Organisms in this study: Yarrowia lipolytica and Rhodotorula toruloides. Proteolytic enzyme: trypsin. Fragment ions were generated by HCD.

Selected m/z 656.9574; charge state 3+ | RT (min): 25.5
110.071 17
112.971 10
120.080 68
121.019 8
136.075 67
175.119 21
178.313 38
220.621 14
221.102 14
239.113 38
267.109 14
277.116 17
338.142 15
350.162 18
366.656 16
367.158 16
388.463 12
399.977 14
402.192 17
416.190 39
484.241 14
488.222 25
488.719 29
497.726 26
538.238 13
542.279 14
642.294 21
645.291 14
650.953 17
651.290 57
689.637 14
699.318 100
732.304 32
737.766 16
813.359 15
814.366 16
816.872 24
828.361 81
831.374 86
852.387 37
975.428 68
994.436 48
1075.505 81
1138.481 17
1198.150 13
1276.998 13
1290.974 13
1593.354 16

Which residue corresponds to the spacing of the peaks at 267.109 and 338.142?
Gap: 71.033 | Match: alanine (A) | Residue mass: 71.037

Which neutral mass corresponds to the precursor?
From (m/z − 1.00728) × 3 we get 1967.850 Da.

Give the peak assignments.
y1+ = 175.119 | y3++ = 220.621 | y5+ = 642.294 | y6+ = 699.318 | y6++ = 350.162 | y7+ = 828.361 | y8+ = 975.428 | y8++ = 488.222 | y9+ = 1138.481 | b2+ = 267.109 | b3+ = 338.142 | b7+ = 732.304 | b7++ = 366.656 | b8+ = 831.374 | b8++ = 416.190 | b9+ = 994.436 | b9++ = 497.726 | y4-NH3+ = 538.238 | b8-H2O+ = 813.359 | b9-H2O++ = 488.719 | a2+ = 239.113 | prec-H2O+++ = 650.953 | int FE = 277.116 | immonium H = 110.071 | immonium F = 120.080 | immonium Y = 136.075

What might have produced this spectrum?
1. EHAHAADVYFEGSDQHR (very high, 99%)

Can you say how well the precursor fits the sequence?
The m/z should be 656.9576 in theory, so the error is -0.3 ppm.

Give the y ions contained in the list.
y1, y3, y5, y6, y7, y8 and y9.

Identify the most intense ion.
The ion at m/z 699.318 is y6+, corresponding to the last 6 residues (GSDQHR), charge 1+.

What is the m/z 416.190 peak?
The peak at m/z 416.190 is b8++: the first 8 residues (EHAHAADV), charge 2+.